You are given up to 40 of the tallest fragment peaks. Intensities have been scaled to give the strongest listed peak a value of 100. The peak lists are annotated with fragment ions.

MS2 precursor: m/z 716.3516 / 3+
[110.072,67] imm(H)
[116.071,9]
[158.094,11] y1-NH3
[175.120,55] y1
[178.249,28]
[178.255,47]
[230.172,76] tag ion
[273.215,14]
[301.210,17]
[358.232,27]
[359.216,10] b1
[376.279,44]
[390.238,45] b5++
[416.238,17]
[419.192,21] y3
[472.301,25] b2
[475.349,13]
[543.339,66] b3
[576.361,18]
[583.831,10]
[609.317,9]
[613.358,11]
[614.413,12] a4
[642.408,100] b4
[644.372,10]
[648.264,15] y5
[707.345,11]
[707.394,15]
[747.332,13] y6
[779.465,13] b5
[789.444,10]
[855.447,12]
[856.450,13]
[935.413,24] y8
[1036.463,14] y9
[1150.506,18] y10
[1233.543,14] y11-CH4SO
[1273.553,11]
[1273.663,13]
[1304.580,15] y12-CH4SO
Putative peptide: [TMT6plex]-ELAVHAM[Oxidation]NTSTVNDEDR [confident, 99%]
Modified residues: a TMT 6/10/11-plex tag on the N-terminus and oxidation on M7
Elemental formula: C84[13C]4H144N25[15N]O34S
Error: +7.7 ppm
Matched intensity: 63%
Bonds covered: 12 of 16
Protein match: Flagellar hook-associated protein 3 (Dhaf_4194, B8FTV9)
Position in protein: 92-108
Residues the ladder does not order: A6-M7, S10-T11, N13-D14, E15-D16

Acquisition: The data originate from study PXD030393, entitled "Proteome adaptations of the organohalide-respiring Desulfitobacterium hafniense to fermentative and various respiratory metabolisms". Species of origin: Desulfitobacterium hafniense DCB-2. Recorded for this sample: strain: DCB-2; material: cells; extract: OFF-Gel peptide fraction; fraction: 01. Protein digestion was performed with trypsin. Fragmentation: HCD; instrument: Orbitrap Fusion Lumos.